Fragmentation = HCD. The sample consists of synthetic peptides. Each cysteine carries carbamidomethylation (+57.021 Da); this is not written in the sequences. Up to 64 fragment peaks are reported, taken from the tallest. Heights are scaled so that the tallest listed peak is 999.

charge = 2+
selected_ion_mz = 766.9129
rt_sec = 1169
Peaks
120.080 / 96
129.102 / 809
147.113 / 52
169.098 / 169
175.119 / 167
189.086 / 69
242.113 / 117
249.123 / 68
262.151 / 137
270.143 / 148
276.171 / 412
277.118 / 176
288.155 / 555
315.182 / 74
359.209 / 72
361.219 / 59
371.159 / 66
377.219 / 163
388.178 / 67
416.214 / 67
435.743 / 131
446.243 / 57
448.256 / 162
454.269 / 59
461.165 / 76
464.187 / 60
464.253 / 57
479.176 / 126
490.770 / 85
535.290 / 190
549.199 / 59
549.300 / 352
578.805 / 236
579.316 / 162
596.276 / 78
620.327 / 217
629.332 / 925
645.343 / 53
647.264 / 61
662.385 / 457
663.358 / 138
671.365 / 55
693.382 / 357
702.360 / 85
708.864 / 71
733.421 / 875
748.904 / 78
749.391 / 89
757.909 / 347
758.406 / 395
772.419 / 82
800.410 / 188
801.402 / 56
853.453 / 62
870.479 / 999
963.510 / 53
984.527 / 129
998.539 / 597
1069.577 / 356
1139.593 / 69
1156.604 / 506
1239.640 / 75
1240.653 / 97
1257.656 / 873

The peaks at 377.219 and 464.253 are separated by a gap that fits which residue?
The observed gap, 87.034, agrees with the residue mass of serine (S), 87.032.

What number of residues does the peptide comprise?
Number of residues: 14.

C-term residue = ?
Arginine, i.e. R.

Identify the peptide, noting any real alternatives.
{"FKTSAQHALTSVSR": "99%"}

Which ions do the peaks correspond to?
175.119: y1 | 262.151: y2 | 361.219: y3 | 448.256: y4 | 549.300: y5 | 662.385: y6 | 733.421: y7 | 870.479: y8 | 435.743: y8 2+ | 998.539: y9 | 1069.577: y10 | 1156.604: y11 | 578.805: y11 2+ | 1257.656: y12 | 629.332: y12 2+ | 693.382: y13 2+ | 276.171: b2 | 377.219: b3 | 464.253: b4 | 535.290: b5 | 800.410: b7 | 984.527: b9 | 853.453: y8-NH3 | 490.770: y9-H2O 2+ | 1139.593: y11-NH3 | 1239.640: y12-H2O | 620.327: y12-H2O 2+ | 359.209: b3-H2O | 446.243: b4-H2O | 645.343: b6-H2O | 757.909: precursor-H2O 2+ | 758.406: precursor-NH3 2+ | 189.086: int(TS) | 270.143: int(TSV-H2O) | 288.155: int(TSV) | 120.080: imm(F) | 1240.653: y12-H2O 13C

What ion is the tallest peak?
m/z 870.479, ion y8, the last 8 residues (HALTSVSR), charge 1+.

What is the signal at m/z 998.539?
Peak m/z 998.539 -> y9: the last 9 residues (QHALTSVSR), charge 1+.